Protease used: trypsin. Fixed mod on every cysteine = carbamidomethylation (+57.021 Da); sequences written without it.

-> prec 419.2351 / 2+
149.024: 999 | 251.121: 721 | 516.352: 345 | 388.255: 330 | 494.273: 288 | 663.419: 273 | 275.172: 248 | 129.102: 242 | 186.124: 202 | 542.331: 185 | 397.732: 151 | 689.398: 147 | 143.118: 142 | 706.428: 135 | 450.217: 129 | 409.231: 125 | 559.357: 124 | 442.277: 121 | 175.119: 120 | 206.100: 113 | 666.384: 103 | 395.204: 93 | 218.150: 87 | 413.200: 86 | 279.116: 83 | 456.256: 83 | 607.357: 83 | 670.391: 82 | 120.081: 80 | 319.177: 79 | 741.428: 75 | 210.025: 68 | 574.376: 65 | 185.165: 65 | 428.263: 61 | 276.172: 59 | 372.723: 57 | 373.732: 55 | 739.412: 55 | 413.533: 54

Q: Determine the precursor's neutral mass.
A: Take the m/z, subtract 1.00728, multiply what remains by 2, and you get 836.456 Da.

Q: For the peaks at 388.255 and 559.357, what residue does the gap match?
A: A residue mass of 171.101, that of lysine (K) with carbamylation, matches the observed gap of 171.102.

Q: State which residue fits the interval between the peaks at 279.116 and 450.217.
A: The difference is 171.101, which corresponds to lysine (K) with carbamylation, residue mass 171.101.

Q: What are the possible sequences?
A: MFK[Carbamyl]IGKA
Chance of being right: 0.90

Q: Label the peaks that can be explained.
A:
- 120.081: imm F
- 218.150: y2
- 251.121: a2
- 275.172: y3
- 279.116: b2
- 388.255: y4
- 450.217: b3
- 542.331: y5-NH3
- 559.357: y5
- 689.398: y6-NH3
- 706.428: y6

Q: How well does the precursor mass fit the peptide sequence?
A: That is an error of -2.6 ppm, since the calculated m/z is 419.2362.

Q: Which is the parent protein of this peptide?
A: DUF5679 domain-containing protein (DA01_04525, A0A0V8M2D3), residues 40 to 46; number of other genes with the same peptide: 2.